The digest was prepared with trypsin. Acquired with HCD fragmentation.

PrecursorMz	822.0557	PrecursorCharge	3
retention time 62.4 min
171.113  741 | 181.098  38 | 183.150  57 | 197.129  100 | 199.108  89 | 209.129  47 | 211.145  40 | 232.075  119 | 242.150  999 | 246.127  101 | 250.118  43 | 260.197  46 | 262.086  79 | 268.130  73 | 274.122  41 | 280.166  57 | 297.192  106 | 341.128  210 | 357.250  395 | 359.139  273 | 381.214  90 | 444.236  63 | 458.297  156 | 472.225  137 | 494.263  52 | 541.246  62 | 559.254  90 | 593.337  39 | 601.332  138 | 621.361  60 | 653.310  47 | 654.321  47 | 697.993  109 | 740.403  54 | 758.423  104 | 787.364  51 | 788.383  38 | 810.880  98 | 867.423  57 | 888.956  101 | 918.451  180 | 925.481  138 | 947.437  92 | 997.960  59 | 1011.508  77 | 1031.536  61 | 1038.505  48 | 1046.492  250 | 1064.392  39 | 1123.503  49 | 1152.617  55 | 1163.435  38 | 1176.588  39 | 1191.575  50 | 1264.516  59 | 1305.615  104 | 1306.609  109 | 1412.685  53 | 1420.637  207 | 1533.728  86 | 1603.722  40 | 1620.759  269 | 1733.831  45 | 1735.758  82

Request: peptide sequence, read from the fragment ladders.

The 3+ precursor ion, m/z 822.0557, has neutral mass 2463.145 Da.

y-ion ladder, read starting at the C-terminus, from H2O plus a proton (19.018):
y2 260.197: +241.179 = perhaps K + L/I (order unknown)
y3 357.250: +97.053 = P
y4 458.297: +101.047 = T
y5 621.361: +163.064 = Y
y6 758.423: +137.062 = H
y7 918.451: +160.028 = C(+57.02)
y8 1031.536: +113.085 = L/I
y9 1191.575: +160.039 = C(+57.02)
y10 1305.615: +114.040 = N
y11 1420.637: +115.022 = D
y12 1533.728: +113.091 = L/I
y13 1620.759: +87.031 = S
y14 1733.831: +113.072 = L/I
The last y ion falls 730.32 short of MH+, which corresponds to a stretch that the mass alone does not identify

Start at 1.007 (a proton) and follow the b series from the N-terminus:
b2 171.113: +170.106 = perhaps A + V, or G + L/I (order unknown)
b3 242.150: +71.037 = A

Between the cleavages of b 242.150 and y 1733.831, by the precursor mass: 489.18 = a stretch that the mass alone does not identify

What the steps support is [170.106 Da]A[489.18 Da]LSLDNC(cam)LC(cam)HYTP[241.179 Da]; they leave the rest open. I and L are not distinguished.

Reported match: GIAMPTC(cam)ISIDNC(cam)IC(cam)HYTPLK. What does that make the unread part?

GI weighs 170.106, for the gap of 170.106.
MPTC(cam) weighs 489.172, for the gap of 489.18.
LK weighs 241.179, for the gap of 241.179.
The peptide's calculated mass is 2463.142 Da.

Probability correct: 99%
Marked peaks: b3 at 242.150, b2 at 171.113, y3 at 357.250, internal PTC(cam) at 359.139, y13 at 1620.759, y17++ at 1046.492, internal PTC(cam)-H2O at 341.128, y11 at 1420.637, y7 at 918.451, y4 at 458.297, internal PTC(cam)I at 472.225, y10 isotope at 1306.609, y6 at 758.423, y10 at 1305.615, internal C(cam)I-CO at 246.127, y13++ at 810.880, y15++ at 947.437, internal PTC(cam)IS at 559.254, internal PT at 199.108, y12 at 1533.728, internal TC(cam) at 262.086, y8 at 1031.536, y5 at 621.361, y16++ at 997.960, y14++ at 867.423, internal PL-CO at 183.150, y6-H2O at 740.403, y9 at 1191.575, y10++ at 653.310, y2 at 260.197, y14 at 1733.831, internal C(cam)I at 274.122, internal PL at 211.145, y13-NH3 at 1603.722, internal PT-H2O at 181.098